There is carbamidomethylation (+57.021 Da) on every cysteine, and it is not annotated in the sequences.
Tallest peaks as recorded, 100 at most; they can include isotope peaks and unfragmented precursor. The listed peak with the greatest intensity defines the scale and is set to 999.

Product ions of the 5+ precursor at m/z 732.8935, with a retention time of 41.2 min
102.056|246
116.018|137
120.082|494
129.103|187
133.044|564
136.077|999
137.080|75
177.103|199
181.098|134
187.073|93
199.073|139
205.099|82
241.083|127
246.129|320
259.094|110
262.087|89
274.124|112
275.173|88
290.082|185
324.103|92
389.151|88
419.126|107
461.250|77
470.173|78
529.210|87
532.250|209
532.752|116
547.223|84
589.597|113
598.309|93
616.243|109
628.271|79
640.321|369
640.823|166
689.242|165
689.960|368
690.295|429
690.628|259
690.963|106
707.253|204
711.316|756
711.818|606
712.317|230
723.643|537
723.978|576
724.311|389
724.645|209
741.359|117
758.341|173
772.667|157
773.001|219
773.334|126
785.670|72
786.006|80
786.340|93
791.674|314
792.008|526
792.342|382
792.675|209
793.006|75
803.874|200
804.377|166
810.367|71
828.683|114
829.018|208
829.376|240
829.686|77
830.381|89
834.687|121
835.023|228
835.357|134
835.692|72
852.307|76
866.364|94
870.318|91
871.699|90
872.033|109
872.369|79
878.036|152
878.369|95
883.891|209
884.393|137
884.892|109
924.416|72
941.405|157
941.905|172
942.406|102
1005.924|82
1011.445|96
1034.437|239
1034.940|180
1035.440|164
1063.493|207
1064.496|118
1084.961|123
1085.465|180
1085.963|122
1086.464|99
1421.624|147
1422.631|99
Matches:
* CIN[Deamidated]GTCYCEEGFTGEDCGKPTCPHACHTQGR (0.99)
PTMs: deamidation on N3; Chemical formula: C145H218N46O54S6; Bond coverage: 20 of 30; Observed mass: 3659.431 Da
Fragment annotation: 136.077 imm(Y), 711.316 y12^2+, 711.818 y12^2+ 13C, 723.978 y19^3+ 13C, 133.044 a1, 723.643 y19^3+, 792.008 y21^3+ 13C, 120.082 imm(F), 690.295 y18^3+ 13C, 724.311 y19^3+ 13C2, 792.342 y21^3+ 13C2, 689.960 y18^3+, 246.129 a2, 791.674 y21^3+, 690.628 y18^3+ 13C2, 102.056 imm(E), 829.376 y7, 1034.437 y18^2+, 712.317 y12^2+ 13C2, 835.023 y22^3+ 13C, 773.001 y20^3+ 13C, 724.645 y19^3+ 13C3, 883.891 y15^2+, 532.250 y9^2+, 792.675 y21^3+ 13C3, 1063.493 y9, 707.253 b6, 803.874 y14^2+, 177.103 internal GF-CO, 290.082 internal CE, 1085.465 y19^2+ 13C, 1034.940 y18^2+ 13C, 758.341 y6, 941.905 y16^2+ 13C, 804.377 y14^2+ 13C, 689.242 b6-H2O, 1035.440 y18^2+ 13C2, 941.405 y16^2+, 772.667 y20^3+, 1421.624 y12, 884.393 y15^2+ 13C, 835.357 y22^3+ 13C2, 241.083 internal EE-H2O, 773.334 y20^3+ 13C2, 1084.961 y19^2+, 1085.963 y19^2+ 13C2, 834.687 y22^3+, 1064.496 y9 13C, 532.752 y9^2+ 13C, 589.597 y15^3+, 274.124 b2, 259.094 internal EE, 884.892 y15^2+ 13C2, 419.126 internal CEE, 690.963 y18^3+ 13C3, 942.406 y16^2+ 13C2, 1086.464 y19^2+ 13C3, 1422.631 y12 13C, 187.073 internal EG, 598.309 y5, 324.103 internal CY, 870.318 b7, 830.381 y7 13C, 262.087 internal TC, 389.151 b3, 529.210 b5-H2O, 547.223 b5, 1005.924 y17^2+, 205.099 internal GF, 461.250 y4, 852.307 b7-H2O, 137.080 imm(Y) 13C, 835.692 y22^3+ 13C3

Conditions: organism=Homo sapiens. Experimental condition: material: cell-derived extracellular matrix. The digesting enzyme was trypsin. Fragment ions were generated by HCD.